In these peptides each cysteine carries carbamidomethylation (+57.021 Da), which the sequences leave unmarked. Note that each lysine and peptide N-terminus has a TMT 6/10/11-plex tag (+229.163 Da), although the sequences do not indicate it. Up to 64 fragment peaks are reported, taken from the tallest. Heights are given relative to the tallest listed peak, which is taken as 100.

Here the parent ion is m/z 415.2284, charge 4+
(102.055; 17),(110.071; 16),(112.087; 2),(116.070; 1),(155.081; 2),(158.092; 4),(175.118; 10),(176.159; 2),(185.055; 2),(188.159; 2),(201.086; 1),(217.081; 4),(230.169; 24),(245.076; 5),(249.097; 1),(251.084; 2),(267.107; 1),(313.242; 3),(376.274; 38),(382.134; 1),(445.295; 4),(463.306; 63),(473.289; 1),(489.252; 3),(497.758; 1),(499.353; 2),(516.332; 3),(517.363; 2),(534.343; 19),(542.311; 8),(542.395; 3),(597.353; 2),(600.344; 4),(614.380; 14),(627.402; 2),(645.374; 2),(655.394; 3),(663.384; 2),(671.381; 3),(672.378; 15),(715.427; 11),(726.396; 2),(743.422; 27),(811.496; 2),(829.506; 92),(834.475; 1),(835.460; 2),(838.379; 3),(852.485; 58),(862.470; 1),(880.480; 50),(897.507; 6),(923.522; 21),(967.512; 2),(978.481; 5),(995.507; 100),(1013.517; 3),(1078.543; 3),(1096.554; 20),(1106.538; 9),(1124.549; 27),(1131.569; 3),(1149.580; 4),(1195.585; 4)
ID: LRDEHDEASK
Reliability: 99%
Modifications: only the fixed ones
Precursor mass error: +0.5 ppm
Bond coverage: 8 of 9
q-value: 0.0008
Source protein: ZZ-type domain-containing protein (NEMVEDRAFT_v1g85254, A7RKW6)
Taxon: Nematostella vectensis
Order not shown by the fragments: L1-R2
Explained peaks:
b6 995.507
y2 463.306
a5 852.485
b5 880.480
y1 376.274
b7 1124.549
b4 743.422
whole tag 230.169
a7 1096.554
y3 534.343
E immonium 102.055
H immonium 110.071
b3 614.380
a4 715.427
b7-H2O 1106.538
b6-NH3 978.481
internal DE 245.076
b8 1195.585
y2-H2O 445.295
internal DE-CO 217.081
y3-H2O 516.332
b6-H2O++ 489.252
b4-NH3 726.396
y4-H2O 645.374
y4 663.384
a6 967.512
b3-NH3 597.353
b2 499.353
R-NH3 immonium 112.087
internal EA 201.086
b5-H2O 862.470
internal EH-H2O 249.097
internal DEH 382.134
internal EH 267.107

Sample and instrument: Sample source (organism): Nematostella vectensis. Sample conditions: material: decellularized mesoglea (extracellular matrix). Proteins were cut into peptides with trypsin. Spectra from Q Exactive.